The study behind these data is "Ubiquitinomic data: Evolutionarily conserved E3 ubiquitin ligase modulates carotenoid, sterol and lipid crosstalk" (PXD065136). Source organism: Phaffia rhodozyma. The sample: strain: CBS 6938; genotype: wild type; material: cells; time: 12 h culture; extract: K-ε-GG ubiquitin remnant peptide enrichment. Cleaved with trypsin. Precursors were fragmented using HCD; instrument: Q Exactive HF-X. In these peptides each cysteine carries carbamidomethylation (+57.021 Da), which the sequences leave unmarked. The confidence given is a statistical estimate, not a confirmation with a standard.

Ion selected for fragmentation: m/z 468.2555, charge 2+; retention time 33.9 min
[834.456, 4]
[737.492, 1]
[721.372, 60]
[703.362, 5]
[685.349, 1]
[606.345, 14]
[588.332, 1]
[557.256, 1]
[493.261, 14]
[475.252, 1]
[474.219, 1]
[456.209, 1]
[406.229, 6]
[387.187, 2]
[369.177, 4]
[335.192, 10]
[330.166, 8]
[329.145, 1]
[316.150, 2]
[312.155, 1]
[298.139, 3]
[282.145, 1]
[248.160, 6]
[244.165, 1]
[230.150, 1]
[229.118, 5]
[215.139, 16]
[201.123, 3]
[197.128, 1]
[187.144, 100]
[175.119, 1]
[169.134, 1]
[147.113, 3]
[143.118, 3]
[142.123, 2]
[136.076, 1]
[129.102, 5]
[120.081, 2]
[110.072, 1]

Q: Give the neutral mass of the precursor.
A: Take the m/z, subtract 1.00728, multiply what remains by 2, and you get 934.496 Da.

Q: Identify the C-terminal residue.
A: It is lysine (K).

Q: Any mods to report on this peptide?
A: No, none to report.

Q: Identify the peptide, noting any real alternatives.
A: TLDLSASTK
Confidence in the match: firm, 99%

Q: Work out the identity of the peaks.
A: a2 at 187.144, y7 at 721.372, b2 at 215.139, y5 at 493.261, y6 at 606.345, y3 at 335.192, b3 at 330.166, y2 at 248.160, y4 at 406.229, y1-H2O at 129.102, internal LD at 229.118, y7-H2O at 703.362, y8 at 834.456, internal LS at 201.123, y1 at 147.113, internal DLS-H2O at 298.139, internal DLS at 316.150, internal DLSA at 387.187, y6-H2O at 588.332, y2-H2O at 230.150, y5-H2O at 475.252, b3-H2O at 312.155, b2-H2O at 197.128

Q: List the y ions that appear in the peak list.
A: y1, y2, y3, y4, y5, y6, y7 and y8.